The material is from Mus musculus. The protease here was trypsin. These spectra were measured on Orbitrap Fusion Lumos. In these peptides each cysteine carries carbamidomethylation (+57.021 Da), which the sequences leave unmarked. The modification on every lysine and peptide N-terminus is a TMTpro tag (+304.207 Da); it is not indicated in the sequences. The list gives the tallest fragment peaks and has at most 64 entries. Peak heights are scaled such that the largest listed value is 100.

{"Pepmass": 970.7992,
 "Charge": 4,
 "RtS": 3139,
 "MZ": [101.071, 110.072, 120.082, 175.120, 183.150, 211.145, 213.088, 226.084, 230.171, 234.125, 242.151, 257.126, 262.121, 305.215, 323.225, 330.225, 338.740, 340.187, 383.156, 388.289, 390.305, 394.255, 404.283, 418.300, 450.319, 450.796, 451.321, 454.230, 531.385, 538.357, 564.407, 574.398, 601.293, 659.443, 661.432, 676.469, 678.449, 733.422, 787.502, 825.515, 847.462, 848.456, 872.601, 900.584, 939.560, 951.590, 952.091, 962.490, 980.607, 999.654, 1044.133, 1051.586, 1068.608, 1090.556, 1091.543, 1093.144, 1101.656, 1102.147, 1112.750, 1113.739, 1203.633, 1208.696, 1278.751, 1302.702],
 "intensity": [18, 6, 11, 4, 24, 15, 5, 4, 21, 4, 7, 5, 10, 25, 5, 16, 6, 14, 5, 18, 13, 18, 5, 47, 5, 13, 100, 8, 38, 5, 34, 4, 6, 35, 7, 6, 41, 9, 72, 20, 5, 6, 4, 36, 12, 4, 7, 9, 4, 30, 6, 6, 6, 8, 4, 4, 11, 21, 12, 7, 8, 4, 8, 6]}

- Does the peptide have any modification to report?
  No modifications to list.

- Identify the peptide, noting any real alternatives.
  IIQQIVIQNDKGQDPDSTPLENFNIK
P(correct): 0.99
Could also be: -

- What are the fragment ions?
  451.321 is y1 | 564.407 is y2 | 678.449 is y3 | 825.515 is y4 | 939.560 is y5 | 1068.608 is y6 | 1278.751 is y8 | 418.300 is b1 | 531.385 is b2 | 659.443 is b3 | 787.502 is b4 | 900.584 is b5 | 999.654 is b6 | 1112.750 is b7 | 951.590 is b11(2+) | 1044.133 is b13(2+) | 1051.586 is y6-NH3 | 390.305 is a1 | 183.150 is PL-CO internal | 211.145 is PL internal | 213.088 is DP internal | 234.125 is NF-CO internal | 242.151 is IQ internal | 257.126 is QQ internal | 262.121 is NF internal | 340.187 is PLE internal | 454.230 is PLEN internal | 733.422 is DKGQ internal | 101.071 is imm Q | 120.082 is imm F | 305.215 is intact tag | 952.091 is b11(2+)+i

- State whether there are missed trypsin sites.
  The sequence shows 1: after K11.

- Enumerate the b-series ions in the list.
  b1, b2, b3, b4, b5, b6, b7, b11 and b13.

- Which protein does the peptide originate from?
  Disheveled-associated activator of morphogenesis 1 (Daam1, Q8BPM0), residues 408 to 433.

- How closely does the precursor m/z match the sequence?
  With a calculated m/z of 970.7964, the error comes to +2.9 ppm.